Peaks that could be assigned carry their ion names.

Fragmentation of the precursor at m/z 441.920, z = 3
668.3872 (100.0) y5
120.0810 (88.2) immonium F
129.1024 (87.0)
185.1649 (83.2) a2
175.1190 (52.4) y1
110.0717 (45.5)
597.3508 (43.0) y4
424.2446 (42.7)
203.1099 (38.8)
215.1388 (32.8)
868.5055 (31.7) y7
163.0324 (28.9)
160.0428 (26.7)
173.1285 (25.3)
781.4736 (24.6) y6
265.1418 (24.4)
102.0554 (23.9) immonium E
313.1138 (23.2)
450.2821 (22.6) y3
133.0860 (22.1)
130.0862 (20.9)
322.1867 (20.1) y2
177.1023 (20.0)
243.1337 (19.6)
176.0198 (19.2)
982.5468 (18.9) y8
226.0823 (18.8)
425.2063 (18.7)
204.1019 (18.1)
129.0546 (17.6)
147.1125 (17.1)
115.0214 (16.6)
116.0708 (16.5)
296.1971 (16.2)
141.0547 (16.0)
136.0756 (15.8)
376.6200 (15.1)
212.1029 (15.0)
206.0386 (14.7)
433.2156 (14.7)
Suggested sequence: VLENSLAFKFR, 0.99
Elemental formula: C62H98N16O16
Intensity explained: 42%
Backbone bonds with an ion: 8 of 10
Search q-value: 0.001
From protein: Alpha-2u globulin (Mup4l4, F7EMS3)
Measured neutral mass: 1322.738 Da

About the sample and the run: The sample is from Rattus norvegicus. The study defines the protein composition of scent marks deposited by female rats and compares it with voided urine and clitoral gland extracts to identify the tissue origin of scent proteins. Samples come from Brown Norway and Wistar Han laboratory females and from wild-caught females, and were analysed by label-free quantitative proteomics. Recorded for this sample: method: nanoLC-MS/MS, data-dependent acquisition, label-free. Proteins were proteolysed with trypsin.